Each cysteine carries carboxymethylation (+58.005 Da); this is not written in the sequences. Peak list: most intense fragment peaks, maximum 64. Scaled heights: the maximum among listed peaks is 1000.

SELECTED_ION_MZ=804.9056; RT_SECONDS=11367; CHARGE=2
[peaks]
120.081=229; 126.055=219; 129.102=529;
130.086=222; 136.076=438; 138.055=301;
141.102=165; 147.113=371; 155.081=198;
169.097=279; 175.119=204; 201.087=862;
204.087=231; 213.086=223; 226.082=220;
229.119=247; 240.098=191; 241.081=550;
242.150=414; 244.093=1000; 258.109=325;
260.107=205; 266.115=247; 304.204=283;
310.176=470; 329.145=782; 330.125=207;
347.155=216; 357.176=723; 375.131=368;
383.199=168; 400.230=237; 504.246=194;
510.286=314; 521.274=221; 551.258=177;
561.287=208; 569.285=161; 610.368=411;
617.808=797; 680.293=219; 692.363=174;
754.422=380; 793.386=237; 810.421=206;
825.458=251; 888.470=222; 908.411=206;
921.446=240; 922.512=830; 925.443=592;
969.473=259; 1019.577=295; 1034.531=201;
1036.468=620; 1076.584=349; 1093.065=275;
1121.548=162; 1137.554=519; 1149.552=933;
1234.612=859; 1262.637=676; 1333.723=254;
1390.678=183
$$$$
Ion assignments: 347.16 (y3 +QEA), 229.12 (b2 +ID), 357.18 (b3 +Q), 908.41 (b8), 1036.47 (b9 +Q), 1149.55 (b10 +L), 1262.64 (b11 +I), 201.09 (y2-H2O), 329.15 (y3-H2O), 1234.61 (y11-H2O), 617.81 (y11-H2O^2)
Interpretation: IDQLEGDHQLIQEA
P(correct): 90%
PTMs: none | Chemical formula: C68H109N19O26 | Calculated mass: 1607.7791 Da | Backbone bonds with an ion: 6 of 13 | Protein: Actinin alpha 1 (ACTN1, A0A8I3WBM7) | Protein positions: 685-698 | Taxon: Callithrix jacchus | Observed mass: 1607.797 Da | Termini: one end was not made by the enzyme | Order taken from the database: I1-D2, L4-H8, Q12-A14

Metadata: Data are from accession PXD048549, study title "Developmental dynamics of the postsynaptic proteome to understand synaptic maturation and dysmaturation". Organisms in this study: Callithrix jacchus and Mus musculus. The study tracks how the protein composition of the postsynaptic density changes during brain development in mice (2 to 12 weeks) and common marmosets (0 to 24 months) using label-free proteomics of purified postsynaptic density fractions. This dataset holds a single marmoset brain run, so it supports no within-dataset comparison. Postsynaptic density purified by differential and sucrose gradient centrifugation; reduction, carboxymethylation, desalting, trypsin digestion; nano-LC C18 250 min gradient on Q Exactive HF-X, positive mode, top-10 data-dependent acquisition, label-free quantification. The sample: health: normal; time: adult; extract: postsynaptic density fraction. The proteins underwent trypsin digestion. Instrument = Q Exactive HF-X; fragmentation = HCD.